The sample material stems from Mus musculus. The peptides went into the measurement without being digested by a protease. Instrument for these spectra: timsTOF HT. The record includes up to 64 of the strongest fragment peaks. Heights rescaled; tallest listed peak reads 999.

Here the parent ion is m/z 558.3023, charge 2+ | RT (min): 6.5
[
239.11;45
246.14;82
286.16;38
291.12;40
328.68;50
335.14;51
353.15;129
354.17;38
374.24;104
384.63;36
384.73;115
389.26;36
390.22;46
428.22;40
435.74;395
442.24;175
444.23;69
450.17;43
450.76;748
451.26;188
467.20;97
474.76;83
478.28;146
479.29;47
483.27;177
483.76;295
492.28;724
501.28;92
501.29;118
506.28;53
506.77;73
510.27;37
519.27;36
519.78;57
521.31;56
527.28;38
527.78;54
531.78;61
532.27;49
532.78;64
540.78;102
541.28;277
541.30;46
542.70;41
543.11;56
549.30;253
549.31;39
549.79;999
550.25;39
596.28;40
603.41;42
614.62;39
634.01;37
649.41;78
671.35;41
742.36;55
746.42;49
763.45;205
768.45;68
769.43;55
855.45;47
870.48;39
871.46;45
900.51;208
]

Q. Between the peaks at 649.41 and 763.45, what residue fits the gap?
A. Spacing 114.04 -> asparagine (N), residue mass 114.04.

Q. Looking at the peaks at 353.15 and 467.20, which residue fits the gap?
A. Gap of 114.05 observed, consistent with residue mass 114.04 for asparagine (N).

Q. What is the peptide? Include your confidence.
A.
#1 NTHNKFKLN: secure

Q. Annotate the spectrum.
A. y2 246.14, b3-H2O 335.14, b3 353.15, y3 374.24, internal FKL 389.26, internal NKF 390.22, b7 2+ 435.74, y7-NH3 2+ 442.24, b4-NH3 450.17, y7 2+ 450.76, b4 467.20, b8-H2O 2+ 483.27, b8-NH3 2+ 483.76, b8 2+ 492.28, y8 2+ 501.28, y4 521.31, parent-H2O 2+ 549.30, parent-NH3 2+ 549.79, y5 649.41, b6 742.36, y6-NH3 746.42, y6 763.45, y7 900.51

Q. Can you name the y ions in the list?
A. y2, y3, y4, y5, y6, y7 and y8.

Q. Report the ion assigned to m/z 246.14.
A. m/z: 246.14 | Ion: y2 | Description: the last 2 residues (LN), charge 1+

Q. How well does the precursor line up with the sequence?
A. The calculated m/z equals 558.3014; accordingly, the error equals +1.5 ppm.

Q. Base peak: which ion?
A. Assignment for m/z 549.79: parent-NH3 2+, i.e. the whole peptide after loss of ammonia.